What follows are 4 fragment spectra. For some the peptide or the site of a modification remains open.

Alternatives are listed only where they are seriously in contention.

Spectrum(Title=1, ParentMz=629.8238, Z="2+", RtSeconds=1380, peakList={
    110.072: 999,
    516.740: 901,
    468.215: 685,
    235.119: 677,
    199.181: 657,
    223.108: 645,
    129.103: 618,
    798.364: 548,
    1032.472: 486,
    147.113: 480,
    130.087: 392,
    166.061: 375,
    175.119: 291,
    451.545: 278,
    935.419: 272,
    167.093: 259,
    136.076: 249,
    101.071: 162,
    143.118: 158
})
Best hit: LLPHADEVSQK + a sodium ion in place of a proton (+21.982 Da) (site open)
Estimated probability: 0.40
Peaks accounted for:
110.072	imm. H
516.740	y(9)++
468.215	y(8)++
235.119	int. PH
199.181	a(2)
129.103	y(1)-H2O
1032.472	y(9)
147.113	y(1)
130.087	y(1)-NH3
935.419	y(8)
101.071	imm. Q

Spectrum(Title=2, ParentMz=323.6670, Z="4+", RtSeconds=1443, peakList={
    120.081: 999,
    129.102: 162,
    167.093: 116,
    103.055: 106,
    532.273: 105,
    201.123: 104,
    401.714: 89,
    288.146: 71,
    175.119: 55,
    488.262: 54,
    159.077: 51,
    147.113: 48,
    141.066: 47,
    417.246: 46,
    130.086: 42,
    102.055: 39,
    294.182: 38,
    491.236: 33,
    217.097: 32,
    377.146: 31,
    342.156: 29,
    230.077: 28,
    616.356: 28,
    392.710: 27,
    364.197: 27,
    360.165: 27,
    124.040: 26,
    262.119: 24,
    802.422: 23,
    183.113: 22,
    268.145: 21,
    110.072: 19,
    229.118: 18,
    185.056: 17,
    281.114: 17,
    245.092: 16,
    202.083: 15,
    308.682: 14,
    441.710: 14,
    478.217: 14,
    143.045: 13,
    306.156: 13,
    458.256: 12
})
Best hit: FNDLGEKH(+57.02)FK
Estimated probability: 0.75
Peaks accounted for:
120.081	imm. F
129.102	y(1)-H2O
201.123	int. DL-CO
401.714	y(6)++
488.262	y(3)
147.113	y(1)
130.086	y(1)-NH3
102.055	imm. E
294.182	y(2)
377.146	b(3)
342.156	int. H(+57.02)F
230.077	int. ND
616.356	y(4)
392.710	y(6)-H2O++
364.197	y(5)-H2O++
262.119	b(2)
802.422	y(6)
268.145	y(6)+++
110.072	imm. H
229.118	int. DL
245.092	b(2)-NH3
202.083	int. ND-CO
308.682	y(4)++
458.256	y(7)++

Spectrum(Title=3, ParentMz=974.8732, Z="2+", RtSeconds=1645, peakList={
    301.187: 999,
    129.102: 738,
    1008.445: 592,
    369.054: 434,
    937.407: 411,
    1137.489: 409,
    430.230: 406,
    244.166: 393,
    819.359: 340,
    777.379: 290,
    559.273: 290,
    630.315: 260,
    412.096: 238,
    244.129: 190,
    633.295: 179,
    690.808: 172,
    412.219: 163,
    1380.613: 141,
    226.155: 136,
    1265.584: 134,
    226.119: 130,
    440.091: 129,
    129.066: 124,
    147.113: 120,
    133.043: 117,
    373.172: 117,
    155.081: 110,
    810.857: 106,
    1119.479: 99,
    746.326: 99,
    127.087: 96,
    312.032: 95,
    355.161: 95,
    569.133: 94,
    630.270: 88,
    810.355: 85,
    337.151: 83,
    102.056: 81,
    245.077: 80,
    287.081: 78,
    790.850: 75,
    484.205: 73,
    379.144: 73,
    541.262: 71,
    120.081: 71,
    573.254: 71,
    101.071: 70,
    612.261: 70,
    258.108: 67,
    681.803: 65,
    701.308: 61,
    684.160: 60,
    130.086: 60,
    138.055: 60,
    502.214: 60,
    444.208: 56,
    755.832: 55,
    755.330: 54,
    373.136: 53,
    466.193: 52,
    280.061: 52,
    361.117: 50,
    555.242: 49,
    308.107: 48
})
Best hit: C(+47.98)C(+57.02)GAEDKEAC(+57.02)FAEEGPK
Estimated probability: 0.90
Error: +1.7 ppm
Protein match: Albumin (ALB, A0A3Q2I2E9)
Peaks accounted for:
301.187	y(3)
129.102	y(1)-H2O
1008.445	y(9)
369.054	b(3)
937.407	y(8)
1137.489	y(10)
430.230	y(4)
244.166	y(2)
819.359	y(15)++
777.379	y(7)
559.273	y(5)
630.315	y(6)
412.096	a(4)
244.129	int. DK
633.295	y(11)++
690.808	y(12)++
412.219	y(4)-H2O
1380.613	y(12)
226.155	y(2)-H2O
1265.584	y(11)
440.091	b(4)
129.066	int. GA
147.113	y(1)
133.043	imm. C(cam)
373.172	int. EDK
155.081	int. GP
810.857	y(15)-H2O++ iso1
1119.479	y(10)-H2O
746.326	y(13)-H2O++
127.087	int. GP-CO
312.032	b(2)
355.161	int. EDK-H2O
569.133	b(5)
810.355	y(15)-H2O++
102.056	imm. E
245.077	int. ED
790.850	y(14)++
379.144	int. AC(+57.02)F
541.262	y(5)-H2O
120.081	imm. F
101.071	int. GA-CO
258.108	int. GAE
681.803	y(12)-H2O++
684.160	b(6)
130.086	y(1)-NH3
502.214	int. EDKE
444.208	int. AEDK
755.832	y(13)++ iso1
755.330	y(13)++
373.136	int. GAED
361.117	int. EAC(+57.02)
308.107	int. C(+57.02)F

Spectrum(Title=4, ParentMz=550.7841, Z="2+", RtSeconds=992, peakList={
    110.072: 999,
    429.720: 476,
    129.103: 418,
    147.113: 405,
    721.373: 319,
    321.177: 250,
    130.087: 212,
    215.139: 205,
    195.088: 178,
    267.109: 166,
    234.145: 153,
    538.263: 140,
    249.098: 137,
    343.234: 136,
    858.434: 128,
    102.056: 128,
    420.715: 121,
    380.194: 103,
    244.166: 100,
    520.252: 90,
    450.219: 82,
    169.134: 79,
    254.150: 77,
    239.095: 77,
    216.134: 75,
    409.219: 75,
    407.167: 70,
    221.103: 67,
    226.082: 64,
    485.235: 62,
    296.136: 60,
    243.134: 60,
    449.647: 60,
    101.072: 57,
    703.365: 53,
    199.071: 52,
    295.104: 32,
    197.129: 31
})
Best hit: IEHGTIESSK
Estimated probability: 0.99
Error: +2.4 ppm
Protein match: Complement factor H (CFH, F7E3H8)
Peaks accounted for:
110.072	imm. H
429.720	y(8)++
129.103	y(1)-H2O
147.113	y(1)
721.373	y(7)
321.177	y(3)
130.087	y(1)-NH3
215.139	a(2)
195.088	int. HG
267.109	int. EH
234.145	y(2)
538.263	b(5)
249.098	int. EH-H2O
858.434	y(8)
102.056	imm. E
420.715	y(8)-H2O++
380.194	b(3)
520.252	b(5)-H2O
450.219	y(4)
216.134	y(2)-H2O
409.219	int. HGTI
485.235	y(9)-H2O++
296.136	int. HGT
243.134	b(2)
703.365	y(7)-H2O

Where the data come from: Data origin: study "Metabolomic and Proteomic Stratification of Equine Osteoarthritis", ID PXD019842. In terms of species, the sample is from Equus caballus. Synovial fluid treated with hyaluronidase and filtered; native or ProteoMiner-depleted; trypsin (plus Lys-C for depleted) digestion; nanoLC Q Exactive, 60, 90 or 120 min gradients. Cleavage enzyme: trypsin. Mass spectrometer used: Q Exactive.